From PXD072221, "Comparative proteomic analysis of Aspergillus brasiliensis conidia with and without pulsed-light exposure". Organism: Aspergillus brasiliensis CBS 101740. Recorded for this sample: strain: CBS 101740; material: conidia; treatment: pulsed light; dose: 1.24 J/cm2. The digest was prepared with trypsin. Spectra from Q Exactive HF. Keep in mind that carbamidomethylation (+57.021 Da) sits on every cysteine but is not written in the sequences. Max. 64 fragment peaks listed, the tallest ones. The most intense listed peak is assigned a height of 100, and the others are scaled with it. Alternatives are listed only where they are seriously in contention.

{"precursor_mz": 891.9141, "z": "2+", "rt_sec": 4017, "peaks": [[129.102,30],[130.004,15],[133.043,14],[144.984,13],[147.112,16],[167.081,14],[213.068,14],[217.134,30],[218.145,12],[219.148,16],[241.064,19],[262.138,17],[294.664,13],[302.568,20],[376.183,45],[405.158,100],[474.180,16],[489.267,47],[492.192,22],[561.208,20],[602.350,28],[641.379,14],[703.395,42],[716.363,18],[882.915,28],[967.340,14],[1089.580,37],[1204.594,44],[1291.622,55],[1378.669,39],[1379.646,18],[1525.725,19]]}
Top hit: CPFSSN[Deamidated]GDTITLLNDK 99%
Molecular formula: C75H119N19O29S
Matched intensity: 75%
Bonds covered: 12 of 15
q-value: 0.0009
Protein's organism: Aspergillus brasiliensis
Observed mass: 1781.814 Da
Order taken from the database: C1-P2, G7-T9
Ion assignments: {"b3": 405.158, "y12": 1291.622, "y4": 489.267, "y3": 376.183, "y11": 1204.594, "y6": 703.395, "y13": 1378.669, "y10": 1089.580, "y1-H2O": 129.102, "y5": 602.350, "precursor-H2O++": 882.915, "b4": 492.192, "b5-H2O": 561.208, "y14": 1525.725, "y2": 262.138, "b4-H2O": 474.180, "y1": 147.112, "a1": 133.043, "b9": 967.340}